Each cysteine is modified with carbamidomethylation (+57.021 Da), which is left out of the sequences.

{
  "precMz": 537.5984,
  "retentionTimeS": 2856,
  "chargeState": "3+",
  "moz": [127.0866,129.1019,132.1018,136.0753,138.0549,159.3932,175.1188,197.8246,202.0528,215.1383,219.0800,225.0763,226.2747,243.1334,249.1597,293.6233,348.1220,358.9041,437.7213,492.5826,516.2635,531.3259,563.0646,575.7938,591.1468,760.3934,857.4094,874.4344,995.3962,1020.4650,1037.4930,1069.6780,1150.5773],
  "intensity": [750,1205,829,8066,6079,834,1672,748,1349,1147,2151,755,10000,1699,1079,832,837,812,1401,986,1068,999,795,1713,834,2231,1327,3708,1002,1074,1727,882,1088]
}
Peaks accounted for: [(175.1188, "y1"), (531.3259, "y4"), (760.3934, "y6"), (874.4344, "y7"), (437.7213, "y7(2+)"), (1037.4930, "y8"), (1150.5773, "y9"), (575.7938, "y9(2+)"), (219.0800, "b2"), (348.1220, "b3"), (857.4094, "y7-17"), (1020.4650, "y8-17"), (516.2635, "p-64(3+)"), (215.1383, "internal EI-28"), (243.1334, "internal EI"), (136.0753, "immonium Y")]
Potential peptides:
  AM[Oxidation]EILYNNDDLKR: 99%
Mods: oxidation on M2
Formula: C68H111N19O24S
Theoretical neutral mass: 1609.7770 Da
Cleavages seen: 8 of 12
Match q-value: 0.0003
From protein: Carbamoyl phosphate synthase arginine-specific large chain, chloroplastic (CHLRE_08g358580v5, A0A2K3DGA4)
Position in protein: 815-827
Neutral mass: 1609.773 Da

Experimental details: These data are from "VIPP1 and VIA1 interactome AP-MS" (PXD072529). Species in the dataset: Synechocystis sp. PCC 6803 and Chlamydomonas reinhardtii. The peptides result from digestion with trypsin. Method used for fragmentation: HCD.